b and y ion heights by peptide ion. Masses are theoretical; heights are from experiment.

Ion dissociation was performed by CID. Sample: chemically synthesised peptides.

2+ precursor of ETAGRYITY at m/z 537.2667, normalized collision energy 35
182.08(44) y1; 231.10(4) b2; 283.13(100) y2; 396.21(5) y3; 422.22(7) y7^2
446.73(32) b8^2; 472.75(1) y8^2; 515.26(4) b5; 559.28(4) y4; 678.32(2) b6
715.38(1) y5; 772.40(8) y6; 791.40(38) b7; 843.44(14) y7; 892.45(25) b8

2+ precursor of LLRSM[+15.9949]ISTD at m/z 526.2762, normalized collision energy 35
227.18(4) b2; 235.09(25) y2; 235.66(1) b4^2; 322.12(14) y3; 365.72(4) b6^2
383.28(11) b3; 409.23(8) b7^2; 413.19(1) y7^2; 435.21(8) y4; 459.76(60) b8^2
469.73(1) y8^2; 470.31(3) b4; 617.34(18) b5; 669.28(7) y6; 730.43(100) b6
817.46(62) b7; 825.38(17) y7; 918.51(6) b8

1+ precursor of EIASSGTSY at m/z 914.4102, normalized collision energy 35
269.11(4) y2; 370.16(5) y3; 401.20(4) b4; 427.18(6) y4; 488.24(10) b5
514.21(33) y5; 545.26(12) b6; 601.25(98) y6; 646.30(59) b7; 672.28(100) y7
733.34(82) b8; 785.37(4) y8

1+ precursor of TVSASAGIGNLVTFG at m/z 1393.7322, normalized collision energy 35
687.37(7) b8; 707.37(7) y7; 820.46(7) y8; 858.43(7) b10; 877.48(29) y9
948.51(12) y10; 971.52(48) b11; 1035.55(40) y11; 1070.58(52) b12; 1106.58(12) y12
1171.63(24) b13; 1193.62(22) y13; 1292.68(3) y14; 1318.70(100) b14